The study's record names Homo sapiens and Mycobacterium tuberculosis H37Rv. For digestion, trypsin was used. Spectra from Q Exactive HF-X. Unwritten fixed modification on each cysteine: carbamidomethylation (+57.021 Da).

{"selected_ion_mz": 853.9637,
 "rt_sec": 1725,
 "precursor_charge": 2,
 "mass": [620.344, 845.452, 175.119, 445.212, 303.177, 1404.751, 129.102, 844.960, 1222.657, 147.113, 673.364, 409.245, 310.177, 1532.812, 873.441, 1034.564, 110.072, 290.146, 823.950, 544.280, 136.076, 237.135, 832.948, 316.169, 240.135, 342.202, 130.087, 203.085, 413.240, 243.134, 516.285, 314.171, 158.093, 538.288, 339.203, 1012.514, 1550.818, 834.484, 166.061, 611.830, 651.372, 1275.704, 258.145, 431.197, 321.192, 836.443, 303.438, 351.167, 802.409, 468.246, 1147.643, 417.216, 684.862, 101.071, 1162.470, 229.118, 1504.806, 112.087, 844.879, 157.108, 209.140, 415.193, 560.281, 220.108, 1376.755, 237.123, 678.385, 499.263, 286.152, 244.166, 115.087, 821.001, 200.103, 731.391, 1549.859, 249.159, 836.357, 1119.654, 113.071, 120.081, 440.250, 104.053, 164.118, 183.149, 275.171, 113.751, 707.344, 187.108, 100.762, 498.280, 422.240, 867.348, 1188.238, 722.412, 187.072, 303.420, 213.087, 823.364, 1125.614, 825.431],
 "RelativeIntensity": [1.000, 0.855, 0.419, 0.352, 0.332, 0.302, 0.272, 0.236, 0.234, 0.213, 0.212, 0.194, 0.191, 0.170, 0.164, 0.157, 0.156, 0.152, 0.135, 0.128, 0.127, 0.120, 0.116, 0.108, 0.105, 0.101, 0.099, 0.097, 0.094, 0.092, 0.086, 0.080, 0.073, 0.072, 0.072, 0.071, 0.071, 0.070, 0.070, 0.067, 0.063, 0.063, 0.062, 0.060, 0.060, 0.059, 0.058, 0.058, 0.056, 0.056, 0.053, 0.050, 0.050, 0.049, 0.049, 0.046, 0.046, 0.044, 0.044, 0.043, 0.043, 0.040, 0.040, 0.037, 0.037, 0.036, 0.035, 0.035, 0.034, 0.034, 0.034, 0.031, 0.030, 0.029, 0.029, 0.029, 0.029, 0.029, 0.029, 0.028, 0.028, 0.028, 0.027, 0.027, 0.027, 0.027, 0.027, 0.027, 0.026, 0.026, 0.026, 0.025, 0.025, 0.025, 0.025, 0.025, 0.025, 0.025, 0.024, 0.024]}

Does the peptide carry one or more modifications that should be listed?
Yes. On the peptide: cyclisation to pyroglutamate on the N-terminus.

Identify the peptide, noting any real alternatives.
(pyro)-QKVEPLRAELQEGAR
Estimated confidence: very high

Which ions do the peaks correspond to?
immonium Q = 101.071 | immonium R-NH3 = 112.087 | y1-H2O = 157.108 | y1-NH3 = 158.093 | y1 = 175.119 | int EG = 187.072 | int VE = 229.118 | b2 = 240.135 | int EL = 243.134 | y3-NH3 = 286.152 | y3 = 303.177 | int AEL = 314.171 | b3-H2O = 321.192 | b3 = 339.203 | y4-NH3 = 415.193 | a4 = 440.250 | b4 = 468.246 | y5 = 560.281 | y11-NH3++ = 611.830 | y11++ = 620.344 | y6 = 673.364 | b6 = 678.385 | y12++ = 684.862 | b13++ = 731.391 | y7 = 802.409 | b7 = 834.484 | precursor-H2O++ = 844.960 | precursor-NH3++ = 845.452 | y8 = 873.441 | y9-NH3 = 1012.514 | b9 = 1034.564 | a10 = 1119.654 | y10-NH3 = 1125.614 | b10 = 1147.643 | y11-NH3 = 1222.657 | b11 = 1275.704 | a12 = 1376.755 | b12 = 1404.751 | a14 = 1504.806 | b14 = 1532.812

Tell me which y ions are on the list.
y1, y3, y5, y6, y7, y8, y11 and y12.